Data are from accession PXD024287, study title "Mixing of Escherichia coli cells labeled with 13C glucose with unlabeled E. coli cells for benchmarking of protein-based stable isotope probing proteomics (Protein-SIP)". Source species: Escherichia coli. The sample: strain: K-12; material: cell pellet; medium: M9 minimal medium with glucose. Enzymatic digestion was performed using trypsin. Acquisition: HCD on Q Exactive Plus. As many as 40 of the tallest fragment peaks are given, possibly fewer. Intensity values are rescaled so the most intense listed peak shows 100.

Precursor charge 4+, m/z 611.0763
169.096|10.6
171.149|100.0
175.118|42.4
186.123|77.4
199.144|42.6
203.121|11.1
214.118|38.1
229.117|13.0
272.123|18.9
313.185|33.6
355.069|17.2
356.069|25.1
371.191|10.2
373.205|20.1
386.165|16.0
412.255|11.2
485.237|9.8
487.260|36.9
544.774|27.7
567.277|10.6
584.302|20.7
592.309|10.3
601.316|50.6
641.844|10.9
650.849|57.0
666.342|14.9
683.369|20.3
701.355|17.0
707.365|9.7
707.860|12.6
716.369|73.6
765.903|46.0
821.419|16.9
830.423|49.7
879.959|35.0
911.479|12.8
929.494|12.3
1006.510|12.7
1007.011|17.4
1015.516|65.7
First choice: VVNVGDVVEVMVLDIDEERRR
Conf.: 99%
Not ruled out: none
Modifications: none
Precursor mass error: +0.7 ppm
Bonds covered: 14 of 20
Organism: Escherichia coli
Precursor neutral mass: 2440.276 Da
Fragment annotation: 171.149 [a2] | 186.123 [internal VN-CO] | 716.369 [y11^2] | 1015.516 [y17^2] | 650.849 [y10^2] | 601.316 [y9^2] | 830.423 [y13^2] | 765.903 [y12^2] | 199.144 [b2] | 175.118 [y1] | 214.118 [internal VN] | 487.260 [y7^2] | 879.959 [y14^2] | 313.185 [b3] | 544.774 [y8^2] | 584.302 [b6] | 683.369 [b7] | 373.205 [y5^2] | 272.123 [internal VGD] | 1007.011 [y17-NH3^2] | 821.419 [y13-H2O^2] | 386.165 [internal NVGD] | 666.342 [b7-NH3] | 229.117 [internal VE] | 911.479 [b9] | 1006.510 [y17-H2O^2] | 707.860 [y11-NH3^2] | 929.494 [y15^2] | 412.255 [b4] | 641.844 [y10-H2O^2] | 567.277 [b6-NH3] | 592.309 [y9-H2O^2] | 371.191 [internal VGDV] | 707.365 [y11-H2O^2]